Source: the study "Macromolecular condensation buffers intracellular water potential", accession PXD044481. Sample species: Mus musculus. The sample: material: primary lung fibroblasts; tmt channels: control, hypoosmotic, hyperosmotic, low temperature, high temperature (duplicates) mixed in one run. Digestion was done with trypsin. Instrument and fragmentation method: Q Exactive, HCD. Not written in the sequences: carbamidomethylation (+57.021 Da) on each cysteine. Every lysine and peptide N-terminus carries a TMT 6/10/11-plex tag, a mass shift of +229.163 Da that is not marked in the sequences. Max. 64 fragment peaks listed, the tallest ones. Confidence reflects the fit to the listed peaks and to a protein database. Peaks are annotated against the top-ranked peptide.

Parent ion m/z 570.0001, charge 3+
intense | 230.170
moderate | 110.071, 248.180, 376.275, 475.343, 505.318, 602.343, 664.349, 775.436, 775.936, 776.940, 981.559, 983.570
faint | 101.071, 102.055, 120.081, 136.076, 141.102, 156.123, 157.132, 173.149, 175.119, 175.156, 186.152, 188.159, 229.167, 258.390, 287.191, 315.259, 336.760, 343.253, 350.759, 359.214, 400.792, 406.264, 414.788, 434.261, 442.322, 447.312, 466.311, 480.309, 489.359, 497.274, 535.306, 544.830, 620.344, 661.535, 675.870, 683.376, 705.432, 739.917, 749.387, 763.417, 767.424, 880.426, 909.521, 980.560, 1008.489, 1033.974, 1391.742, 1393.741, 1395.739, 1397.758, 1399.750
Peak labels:
| m/z | ion |
|---|---|
| 101.071 | imm Q |
| 102.055 | imm E |
| 230.170 | tag ion |
| 315.259 | a1 |
| 343.253 | b1 |
| 350.759 | b2 2+ |
| 376.275 | y1 |
| 414.788 | b3 2+ |
| 480.309 | b4 2+ |
| 505.318 | y2 |
| 544.830 | b5 2+ |
| 602.343 | b6 2+ |
| 620.344 | y3 |
| 683.376 | y7 2+ |
| 749.387 | y4 |
| 880.426 | y5 |
| 1008.489 | y6 |
Match: LKQMEDEK
Chance of being right: 99%
Close rivals: none
PTMs: only the fixed ones
Chemical formula: C66[13C]12H133N14[15N]3O22S
Monoisotopic mass: 1706.9845 Da
Backbone bonds with an ion: 7 of 7
Protein: Myosin-9 (Myh9, Q8VDD5)
Order taken from the database: none